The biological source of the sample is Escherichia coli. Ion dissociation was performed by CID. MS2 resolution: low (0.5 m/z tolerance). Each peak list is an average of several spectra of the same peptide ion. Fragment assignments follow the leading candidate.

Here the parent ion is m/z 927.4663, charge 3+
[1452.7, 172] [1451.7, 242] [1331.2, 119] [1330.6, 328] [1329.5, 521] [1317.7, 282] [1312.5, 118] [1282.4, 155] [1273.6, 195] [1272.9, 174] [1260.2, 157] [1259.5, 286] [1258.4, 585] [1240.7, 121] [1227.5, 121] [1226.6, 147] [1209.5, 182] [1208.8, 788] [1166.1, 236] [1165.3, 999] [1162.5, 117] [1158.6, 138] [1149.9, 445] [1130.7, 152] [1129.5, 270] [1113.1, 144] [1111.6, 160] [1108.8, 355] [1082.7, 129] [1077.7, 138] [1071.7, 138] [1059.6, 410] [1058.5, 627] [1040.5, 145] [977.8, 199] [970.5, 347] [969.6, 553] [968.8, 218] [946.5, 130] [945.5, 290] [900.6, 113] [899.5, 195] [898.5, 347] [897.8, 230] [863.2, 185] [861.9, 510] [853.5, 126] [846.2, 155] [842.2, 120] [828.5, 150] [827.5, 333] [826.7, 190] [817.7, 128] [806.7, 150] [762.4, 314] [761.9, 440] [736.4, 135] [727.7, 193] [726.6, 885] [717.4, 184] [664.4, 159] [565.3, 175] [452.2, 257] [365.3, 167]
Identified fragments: 365.3 y3 | 452.2 y4 | 565.3 y5 | 664.4 y6 | 726.6 y14^2 | 761.9 y15^2 | 806.7 b15^2 | 826.7 y16^2 | 827.5 y7 | 828.5 y7+i | 846.2 b7 | 861.9 y17^2 | 898.5 y8 | 899.5 y8+i | 945.5 b8 | 946.5 b8+i | 969.6 y9 | 970.5 y9+i | 977.8 b19^2 | 1040.5 b9-H2O | 1058.5 b9 | 1059.6 b9+i | 1082.7 y10 | 1108.8 b21^2 | 1111.6 b10-H2O | 1129.5 b10 | 1130.7 b10+i | 1162.5 y22^2 | 1165.3 b22^2 | 1208.8 b23^2 | 1226.6 y12 | 1227.5 y12+i | 1258.4 b11 | 1259.5 b11+i | 1282.4 b24^2 | 1312.5 b12-NH3 | 1329.5 b12 | 1330.6 b12+i | 1451.7 y14 | 1452.7 y14+i
Candidates: {"EVLDTC(cam)QVIAEAPQGSIAAYVISM(ox)AK": "high"}
Molecular formula: C120H198N30O41S2
Theoretical neutral mass: 2779.3772 Da
Source protein: Phosphoenolpyruvate carboxylase (ppc, P00864)